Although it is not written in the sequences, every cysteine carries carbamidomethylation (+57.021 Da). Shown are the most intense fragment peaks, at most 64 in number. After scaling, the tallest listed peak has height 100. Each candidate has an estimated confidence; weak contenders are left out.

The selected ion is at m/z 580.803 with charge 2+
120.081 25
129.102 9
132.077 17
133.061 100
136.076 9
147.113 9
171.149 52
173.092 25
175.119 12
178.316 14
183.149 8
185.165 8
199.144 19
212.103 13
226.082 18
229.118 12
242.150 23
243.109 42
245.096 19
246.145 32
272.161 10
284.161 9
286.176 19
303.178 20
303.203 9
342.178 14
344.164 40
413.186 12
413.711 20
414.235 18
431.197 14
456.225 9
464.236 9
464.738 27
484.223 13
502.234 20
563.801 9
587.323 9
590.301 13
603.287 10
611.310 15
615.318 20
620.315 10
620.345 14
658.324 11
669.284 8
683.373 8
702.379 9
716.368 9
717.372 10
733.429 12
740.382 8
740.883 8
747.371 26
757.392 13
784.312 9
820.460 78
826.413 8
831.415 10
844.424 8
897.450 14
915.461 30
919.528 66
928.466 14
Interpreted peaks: 133.061: y1, 344.164: internal-PM[+15.9949]V, 246.145: y2, 915.461: b9, 747.371: y7, 173.092: b2, 615.318: internal-PM[+15.9949]VSAL, 502.234: internal-PM[+15.9949]VSA, 286.176: b3, 414.235: b4, 897.450: b9-H2O, 431.197: internal-PM[+15.9949]VS, 757.392: b7, 229.118: y2-NH3, 658.324: b6, 272.161: internal-SAL, 826.413: b8-H2O, 683.373: y7-CH4SO, 844.424: b8
Matches: {"TALQPM[+15.9949]VSALN": "90%", "TALQP[+15.9949]MVSALN": "5%"}
Too few site-determining ions to place the modification firmly.
Mods: oxidation on M6
Share of listed intensity explained: 36%
Bond coverage: 8 of 10
From protein: Uromodulin (UMOD, P07911)
Species: Homo sapiens
Observed mass: 1159.591 Da
Cleavage: one end was not made by the enzyme

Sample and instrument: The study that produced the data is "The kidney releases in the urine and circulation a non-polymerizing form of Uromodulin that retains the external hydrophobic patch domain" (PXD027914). The sample was sourced from Homo sapiens. Sample details: method: Orbitrap Fusion Lumos, trypsin digest, EThcD. The proteins underwent trypsin digestion. Note that fragmentation was by HCD.